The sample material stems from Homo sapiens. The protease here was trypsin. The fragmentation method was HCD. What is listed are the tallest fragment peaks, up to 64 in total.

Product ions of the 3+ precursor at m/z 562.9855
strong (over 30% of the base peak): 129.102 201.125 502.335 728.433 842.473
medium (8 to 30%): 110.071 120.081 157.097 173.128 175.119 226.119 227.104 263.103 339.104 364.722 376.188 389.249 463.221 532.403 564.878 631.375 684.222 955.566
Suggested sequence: GVSLFDIINPEIITR
How sure: 99%
Chemical formula: C77H127N19O23; Bonds covered: 8 of 14; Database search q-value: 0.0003; From protein: Cholesteryl ester transfer protein (CETP, P11597); Position in protein: 454-468; Neutral mass: 1685.935 Da
Assignments:
| m/z | ion |
|---|---|
| 120.081 | immonium F |
| 129.102 | a2 |
| 157.097 | b2 |
| 173.128 | int(SL-CO) |
| 175.119 | y1 |
| 201.125 | int(SL) |
| 226.119 | b3-H2O |
| 227.104 | int(PE) |
| 263.103 | int(FD) |
| 364.722 | y6++ |
| 376.188 | int(LFD) |
| 389.249 | y3 |
| 463.221 | int(SLFD) |
| 502.335 | y4 |
| 631.375 | y5 |
| 728.433 | y6 |
| 842.473 | y7 |
| 955.566 | y8 |